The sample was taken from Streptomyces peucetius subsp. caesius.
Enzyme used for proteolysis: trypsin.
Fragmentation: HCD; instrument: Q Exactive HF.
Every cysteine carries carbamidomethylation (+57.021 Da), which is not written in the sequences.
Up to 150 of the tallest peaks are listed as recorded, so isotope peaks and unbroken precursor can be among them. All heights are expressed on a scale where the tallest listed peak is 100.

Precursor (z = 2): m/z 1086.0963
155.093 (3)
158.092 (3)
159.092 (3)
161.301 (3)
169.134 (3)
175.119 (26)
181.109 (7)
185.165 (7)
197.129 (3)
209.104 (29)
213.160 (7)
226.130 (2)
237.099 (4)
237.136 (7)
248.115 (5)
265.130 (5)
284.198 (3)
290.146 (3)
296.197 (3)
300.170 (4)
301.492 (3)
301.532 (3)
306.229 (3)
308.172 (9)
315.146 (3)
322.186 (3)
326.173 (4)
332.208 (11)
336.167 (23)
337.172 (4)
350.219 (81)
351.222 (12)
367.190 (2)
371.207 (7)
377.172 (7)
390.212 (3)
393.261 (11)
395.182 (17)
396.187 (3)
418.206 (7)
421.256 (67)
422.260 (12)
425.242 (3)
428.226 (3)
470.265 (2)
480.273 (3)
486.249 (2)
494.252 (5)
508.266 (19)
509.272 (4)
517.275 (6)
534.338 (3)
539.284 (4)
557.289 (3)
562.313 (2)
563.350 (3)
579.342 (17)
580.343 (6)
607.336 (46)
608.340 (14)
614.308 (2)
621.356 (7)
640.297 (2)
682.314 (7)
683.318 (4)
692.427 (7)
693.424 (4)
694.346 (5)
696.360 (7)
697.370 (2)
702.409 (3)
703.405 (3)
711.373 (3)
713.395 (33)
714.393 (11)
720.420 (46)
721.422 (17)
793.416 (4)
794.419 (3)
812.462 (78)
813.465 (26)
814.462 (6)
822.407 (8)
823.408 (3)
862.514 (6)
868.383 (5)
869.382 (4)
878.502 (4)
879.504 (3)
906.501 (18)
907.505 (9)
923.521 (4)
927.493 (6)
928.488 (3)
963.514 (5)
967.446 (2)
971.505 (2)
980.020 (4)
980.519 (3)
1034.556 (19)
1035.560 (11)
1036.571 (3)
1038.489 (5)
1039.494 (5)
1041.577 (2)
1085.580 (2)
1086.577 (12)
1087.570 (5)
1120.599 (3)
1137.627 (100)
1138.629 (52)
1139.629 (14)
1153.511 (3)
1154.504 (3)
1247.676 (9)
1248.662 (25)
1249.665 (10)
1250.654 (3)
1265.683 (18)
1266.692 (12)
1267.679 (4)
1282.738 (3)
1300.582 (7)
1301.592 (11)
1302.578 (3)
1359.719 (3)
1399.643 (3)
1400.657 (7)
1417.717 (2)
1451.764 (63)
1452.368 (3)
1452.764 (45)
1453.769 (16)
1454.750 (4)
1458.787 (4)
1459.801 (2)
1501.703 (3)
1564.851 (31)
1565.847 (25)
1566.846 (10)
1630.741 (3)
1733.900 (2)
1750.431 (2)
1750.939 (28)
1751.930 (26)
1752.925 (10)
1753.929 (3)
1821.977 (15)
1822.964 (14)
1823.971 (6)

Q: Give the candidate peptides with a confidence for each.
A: IVHAWLWQPLDVPVVQDR, probability 0.99

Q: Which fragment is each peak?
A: y1-NH3 at 158.092; imm. W at 159.092; internal-VP-CO at 169.134; y1 at 175.119; internal-HA-CO at 181.109; a2 at 185.165; internal-VP at 197.129; internal-HA at 209.104; b2 at 213.160; internal-VH at 237.136; y2 at 290.146; internal-VPV at 296.197; internal-WL at 300.170; internal-VHA at 308.172; internal-WQ at 315.146; internal-PLD at 326.173; b3-H2O at 332.208; b3 at 350.219; b3 M+1 at 351.222; internal-AWL at 371.207; a4 at 393.261; internal-HAW at 395.182; internal-HAW M+1 at 396.187; y3 at 418.206; b4 at 421.256; b4 M+1 at 422.260; internal-PLDV at 425.242; internal-WLW at 486.249; internal-VHAW at 494.252; internal-HAWL at 508.266; internal-HAWL M+1 at 509.272; y4 at 517.275; internal-PVVQD at 539.284; internal-AWLW at 557.289; a5 at 579.342; a5 M+1 at 580.343; b5 at 607.336; b5 M+1 at 608.340; internal-WLWQ at 614.308; a6 at 692.427; a6 M+1 at 693.424; b6-H2O at 702.409; y6 at 713.395; y6 M+1 at 714.393; b6 at 720.420; b6 M+1 at 721.422; y7 at 812.462; y7 M+1 at 813.465; y7 M+2 at 814.462; a7 at 878.502; a7 M+1 at 879.504; b7 at 906.501; b7 M+1 at 907.505; y8 at 927.493; y8 M+1 at 928.488; y16-NH3 2+ at 971.505; y16 2+ at 980.020; y16 2+ M+1 at 980.519; b8 at 1034.556; b8 M+1 at 1035.560; b8 M+2 at 1036.571; y10-NH3 at 1120.599; y10 at 1137.627; y10 M+1 at 1138.629; y10 M+2 at 1139.629; y11-H2O at 1247.676; y11-NH3 at 1248.662; y11-NH3 M+1 at 1249.665; y11 at 1265.683; y11 M+1 at 1266.692; b11 at 1359.719; y12 at 1451.764; y12 M+1 at 1452.764; y12 M+2 at 1453.769; b12 at 1458.787; b12 M+1 at 1459.801; y13 at 1564.851; y13 M+1 at 1565.847; y13 M+2 at 1566.846; y14-NH3 at 1733.900; y14 at 1750.939; y14 M+1 at 1751.930; y14 M+2 at 1752.925; y14 M+3 at 1753.929; y15 at 1821.977
Another precursor seems to contribute: IVAADAETVFDAVADYENTR (2+), giving b3 at 284.198; y3 at 390.212; b5 at 470.265; y5 at 682.314; y7 at 868.383; y8 at 967.446; y9 at 1038.489; y10 at 1153.511; y11 at 1300.582; y12 at 1399.643